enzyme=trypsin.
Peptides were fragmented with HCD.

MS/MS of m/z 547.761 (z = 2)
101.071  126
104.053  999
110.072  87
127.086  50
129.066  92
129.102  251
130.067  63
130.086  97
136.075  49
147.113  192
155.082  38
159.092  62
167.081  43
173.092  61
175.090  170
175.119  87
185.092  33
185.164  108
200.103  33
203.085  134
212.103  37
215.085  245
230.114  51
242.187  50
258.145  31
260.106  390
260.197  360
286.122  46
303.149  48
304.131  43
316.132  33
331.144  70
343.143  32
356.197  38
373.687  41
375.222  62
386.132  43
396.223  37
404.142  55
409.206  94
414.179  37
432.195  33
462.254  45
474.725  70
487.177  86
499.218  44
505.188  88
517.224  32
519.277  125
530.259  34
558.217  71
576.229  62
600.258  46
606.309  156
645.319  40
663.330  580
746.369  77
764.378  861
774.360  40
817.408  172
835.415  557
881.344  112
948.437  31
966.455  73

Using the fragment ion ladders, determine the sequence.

With m/z 547.761 and charge 2+, the precursor has a neutral mass of 1093.507 Da.

y series, reading in from the C-terminus, initial value water plus a proton (19.018):
y1 147.113: +128.095 = K
y2 260.197: +113.084 = L/I
y3 375.222: +115.025 = a gap consistent with D
y4 462.254: +87.032 = S
y5 519.277: +57.023 = G
y6 606.309: +87.032 = S
y7 663.330: +57.021 = G
y8 764.378: +101.048 = T
y9 835.415: +71.037 = A
y10 966.455: +131.040 = M
Last y ion to whole peptide (MH+): 128.06 = possibly Q, or A + G (order not shown)

b ions: N-terminus first, starting mass one proton (1.007):
b? 129.066: +128.059 = possibly Q, or A + G (order not shown)
b? 260.106: +131.040 = M
b? 331.144: +71.038 = A
b? 432.195: +101.051 = T

From these steps alone: {128.059}MATGSGS{115.025}LK. I and L are not distinguished.

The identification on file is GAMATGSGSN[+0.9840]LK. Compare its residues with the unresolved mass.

128.059 = GA (calculated 128.059)
115.025 = N[+0.9840] (calculated 115.027)
The whole peptide comes to 1093.507 Da, against 1093.507 measured.

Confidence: secure
Fragment matches: 104.053 = imm. M | 764.378 = y8 | 663.330 = y7 | 835.415 = y9 | 260.106 = b3 | 260.197 = y2 | 129.102 = y1-H2O | 147.113 = y1 | 817.408 = y9-H2O | 175.090 = AM-CO internal | 606.309 = y6 | 203.085 = AM internal | 101.071 = a2 | 519.277 = y5 | 130.086 = y1-NH3 | 409.206 = y9-H2O++ | 129.066 = b2 | 746.369 = y8-H2O | 966.455 = y10 | 331.144 = b4 | 474.725 = y10-H2O++ | 375.222 = y3 | 173.092 = AT internal | 230.114 = ATG internal | 242.187 = y2-H2O | 303.149 = a4 | 286.122 = MAT-H2O internal | 462.254 = y4 | 304.131 = MAT internal | 373.687 = y8-H2O++ | 645.319 = y7-H2O | 155.082 = AT-H2O internal | 212.103 = ATG-H2O internal | 414.179 = b5-H2O | 432.195 = b5 | 948.437 = y10-H2O